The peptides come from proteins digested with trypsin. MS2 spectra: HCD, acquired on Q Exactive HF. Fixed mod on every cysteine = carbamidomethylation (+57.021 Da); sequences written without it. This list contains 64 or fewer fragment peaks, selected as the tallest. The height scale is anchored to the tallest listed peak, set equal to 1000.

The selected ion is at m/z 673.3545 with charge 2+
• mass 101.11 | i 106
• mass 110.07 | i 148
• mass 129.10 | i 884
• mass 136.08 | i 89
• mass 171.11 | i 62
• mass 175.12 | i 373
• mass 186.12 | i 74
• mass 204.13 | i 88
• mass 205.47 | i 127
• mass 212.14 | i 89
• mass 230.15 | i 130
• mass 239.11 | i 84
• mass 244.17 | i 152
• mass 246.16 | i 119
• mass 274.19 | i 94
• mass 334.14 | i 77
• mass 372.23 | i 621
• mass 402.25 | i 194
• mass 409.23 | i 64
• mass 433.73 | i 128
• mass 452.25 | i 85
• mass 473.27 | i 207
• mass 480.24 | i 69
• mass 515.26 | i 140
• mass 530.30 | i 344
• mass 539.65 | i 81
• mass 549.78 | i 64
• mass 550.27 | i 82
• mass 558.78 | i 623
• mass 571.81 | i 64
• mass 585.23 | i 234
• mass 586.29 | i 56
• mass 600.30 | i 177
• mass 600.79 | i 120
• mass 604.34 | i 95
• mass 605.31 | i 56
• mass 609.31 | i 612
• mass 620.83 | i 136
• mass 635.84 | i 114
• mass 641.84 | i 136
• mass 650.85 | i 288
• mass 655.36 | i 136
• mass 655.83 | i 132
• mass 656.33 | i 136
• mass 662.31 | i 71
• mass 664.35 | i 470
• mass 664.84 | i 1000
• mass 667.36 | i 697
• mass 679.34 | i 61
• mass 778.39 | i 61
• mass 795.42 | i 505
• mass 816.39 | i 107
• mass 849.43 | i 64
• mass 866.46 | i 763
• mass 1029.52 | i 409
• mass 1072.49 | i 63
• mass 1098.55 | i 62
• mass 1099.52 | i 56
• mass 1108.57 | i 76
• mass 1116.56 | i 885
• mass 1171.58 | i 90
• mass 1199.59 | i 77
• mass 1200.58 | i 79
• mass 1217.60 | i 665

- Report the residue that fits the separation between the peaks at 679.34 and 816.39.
  Spacing 137.05 -> histidine (H), residue mass 137.06.

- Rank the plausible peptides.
  KTSYAQHQQVR 99%

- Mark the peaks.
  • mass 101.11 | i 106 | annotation a1
• mass 110.07 | i 148 | annotation Imm-H
• mass 129.10 | i 884 | annotation ?
• mass 136.08 | i 89 | annotation Imm-Y
• mass 171.11 | i 62 | annotation ?
• mass 175.12 | i 373 | annotation y1
• mass 186.12 | i 74 | annotation ?
• mass 204.13 | i 88 | annotation ?
• mass 205.47 | i 127 | annotation ?
• mass 212.14 | i 89 | annotation b2-H2O
• mass 230.15 | i 130 | annotation b2
• mass 239.11 | i 84 | annotation ?
• mass 244.17 | i 152 | annotation ?
• mass 246.16 | i 119 | annotation ?
• mass 274.19 | i 94 | annotation y2
• mass 334.14 | i 77 | annotation ?
• mass 372.23 | i 621 | annotation ?
• mass 402.25 | i 194 | annotation y3
• mass 409.23 | i 64 | annotation ?
• mass 433.73 | i 128 | annotation y7 2+
• mass 452.25 | i 85 | annotation a4
• mass 473.27 | i 207 | annotation ?
• mass 480.24 | i 69 | annotation b4
• mass 515.26 | i 140 | annotation y8 2+
• mass 530.30 | i 344 | annotation y4
• mass 539.65 | i 81 | annotation ?
• mass 549.78 | i 64 | annotation y9-H2O 2+
• mass 550.27 | i 82 | annotation y9-NH3 2+
• mass 558.78 | i 623 | annotation y9 2+
• mass 571.81 | i 64 | annotation ?
• mass 585.23 | i 234 | annotation ?
• mass 586.29 | i 56 | annotation b10 2+
• mass 600.30 | i 177 | annotation y10-H2O 2+
• mass 600.79 | i 120 | annotation y10-NH3 2+
• mass 604.34 | i 95 | annotation ?
• mass 605.31 | i 56 | annotation ?
• mass 609.31 | i 612 | annotation y10 2+
• mass 620.83 | i 136 | annotation ?
• mass 635.84 | i 114 | annotation ?
• mass 641.84 | i 136 | annotation ?
• mass 650.85 | i 288 | annotation ?
• mass 655.36 | i 136 | annotation ?
• mass 655.83 | i 132 | annotation ?
• mass 656.33 | i 136 | annotation ?
• mass 662.31 | i 71 | annotation b6-NH3
• mass 664.35 | i 470 | annotation parent-H2O 2+
• mass 664.84 | i 1000 | annotation parent-NH3 2+
• mass 667.36 | i 697 | annotation y5
• mass 679.34 | i 61 | annotation b6
• mass 778.39 | i 61 | annotation y6-NH3
• mass 795.42 | i 505 | annotation y6
• mass 816.39 | i 107 | annotation b7
• mass 849.43 | i 64 | annotation y7-NH3
• mass 866.46 | i 763 | annotation y7
• mass 1029.52 | i 409 | annotation y8
• mass 1072.49 | i 63 | annotation ?
• mass 1098.55 | i 62 | annotation y9-H2O
• mass 1099.52 | i 56 | annotation y9-NH3
• mass 1108.57 | i 76 | annotation ?
• mass 1116.56 | i 885 | annotation y9
• mass 1171.58 | i 90 | annotation b10
• mass 1199.59 | i 77 | annotation y10-H2O
• mass 1200.58 | i 79 | annotation y10-NH3
• mass 1217.60 | i 665 | annotation y10